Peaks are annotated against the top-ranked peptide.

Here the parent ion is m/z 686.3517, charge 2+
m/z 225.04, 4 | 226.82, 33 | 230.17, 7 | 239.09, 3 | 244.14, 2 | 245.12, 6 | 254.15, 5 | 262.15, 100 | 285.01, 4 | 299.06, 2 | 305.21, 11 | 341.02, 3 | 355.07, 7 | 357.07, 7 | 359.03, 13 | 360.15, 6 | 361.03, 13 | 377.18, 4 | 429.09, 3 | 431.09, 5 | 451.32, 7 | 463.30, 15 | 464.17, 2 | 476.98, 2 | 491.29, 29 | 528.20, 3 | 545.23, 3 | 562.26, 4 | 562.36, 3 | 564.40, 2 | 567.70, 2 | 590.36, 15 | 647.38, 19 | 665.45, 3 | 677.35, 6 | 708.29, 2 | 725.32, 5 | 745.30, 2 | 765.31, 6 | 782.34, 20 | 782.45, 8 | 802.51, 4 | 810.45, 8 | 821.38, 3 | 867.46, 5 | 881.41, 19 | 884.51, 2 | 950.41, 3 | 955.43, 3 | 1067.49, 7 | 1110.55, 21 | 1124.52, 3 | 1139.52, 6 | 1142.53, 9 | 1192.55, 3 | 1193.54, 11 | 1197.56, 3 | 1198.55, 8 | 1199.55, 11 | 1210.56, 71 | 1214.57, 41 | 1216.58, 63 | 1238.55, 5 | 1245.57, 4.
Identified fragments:
ion	m/z
y2	262.15
b1	491.29
b7	1110.55
y7	782.34
y8	881.41
b3	647.38
b2	590.36
a1	463.30
cleaved tag	305.21
b4	810.45
a4	782.45
y2-NH3	245.12
y3-NH3	360.15
y7-NH3	765.31
parent-H2O++	677.35
y6	725.32
b5	867.46
y5	562.26
y3	377.18
y5-NH3	545.23
a2	562.36
int. YGQD	464.17
y2-H2O	244.14
y6-NH3	708.29
Sequence: (tmtpro)-WVGYGQDSR, very high, 99%
Modified residues: a TMTpro tag on the N-terminus
Source protein: Beta-galactosidase (lacZ, P00722)
Neutral mass: 1370.689 Da
Residues the ladder does not order: S8-R9

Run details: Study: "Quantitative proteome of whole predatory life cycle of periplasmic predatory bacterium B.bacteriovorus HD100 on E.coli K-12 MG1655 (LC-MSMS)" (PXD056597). The biological material was derived from Bdellovibrio bacteriovorus HD100. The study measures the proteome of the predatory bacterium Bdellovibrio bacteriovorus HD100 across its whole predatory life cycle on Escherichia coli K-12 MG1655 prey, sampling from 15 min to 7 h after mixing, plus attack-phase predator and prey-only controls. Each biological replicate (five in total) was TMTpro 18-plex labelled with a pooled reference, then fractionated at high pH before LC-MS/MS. Sample details: strain: HD100 and K-12 MG1655; material: cell pellet; genotype: wild type; medium: Ca/HEPES buffer. Protease for the digest: trypsin. Data acquired on Orbitrap Fusion Lumos.